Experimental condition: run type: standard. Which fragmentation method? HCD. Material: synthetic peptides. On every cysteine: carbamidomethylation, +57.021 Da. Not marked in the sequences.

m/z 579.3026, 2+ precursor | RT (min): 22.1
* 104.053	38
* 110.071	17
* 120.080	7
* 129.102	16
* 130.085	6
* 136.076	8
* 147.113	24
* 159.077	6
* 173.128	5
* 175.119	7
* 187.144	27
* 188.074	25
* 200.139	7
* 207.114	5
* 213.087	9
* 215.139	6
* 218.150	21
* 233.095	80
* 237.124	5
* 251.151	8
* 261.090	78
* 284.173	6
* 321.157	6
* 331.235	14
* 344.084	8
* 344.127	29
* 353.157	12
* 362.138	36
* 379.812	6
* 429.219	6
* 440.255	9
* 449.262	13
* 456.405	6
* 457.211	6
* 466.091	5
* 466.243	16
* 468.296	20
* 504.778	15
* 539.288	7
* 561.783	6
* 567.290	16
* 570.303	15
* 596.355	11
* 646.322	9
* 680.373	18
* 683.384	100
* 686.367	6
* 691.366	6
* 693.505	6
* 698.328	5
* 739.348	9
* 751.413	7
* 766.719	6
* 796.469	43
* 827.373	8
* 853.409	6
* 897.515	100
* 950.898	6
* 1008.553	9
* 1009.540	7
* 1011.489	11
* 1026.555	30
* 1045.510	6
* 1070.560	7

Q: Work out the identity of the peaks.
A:
104.053  Imm-M
110.071  Imm-H
129.102  y_1-H2O
130.085  y_1-NH3
147.113  y_1
187.144  TI-CO internal
200.139  y_2-H2O
215.139  TI internal
218.150  y_2
233.095  a_2
251.151  HI internal
261.090  b_2
331.235  y_3
344.127  b_3-H2O
353.157  SQH internal
362.138  b_3
440.255  y_8-H2O^2+
449.262  y_8^2+
457.211  b_4-H2O
466.243  ISQH internal
468.296  y_4
504.778  y_9-H2O^2+
570.303  prec-H2O^2+
596.355  y_5
683.384  y_6
796.469  y_7
827.373  b_7
897.515  y_8
1008.553  y_9-H2O
1009.540  y_9-NH3
1011.489  b_9
1026.555  y_9

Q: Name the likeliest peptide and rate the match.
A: METISQHIAK
P(correct): 99%

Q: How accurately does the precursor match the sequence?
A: Compared with the calculated m/z (579.3028), the error amounts to -0.3 ppm.

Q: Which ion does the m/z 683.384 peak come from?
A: Ion y_6 is the peak at m/z 683.384: the last 6 residues (SQHIAK), charge 1+.

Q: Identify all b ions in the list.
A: b2, b3, b7 and b9.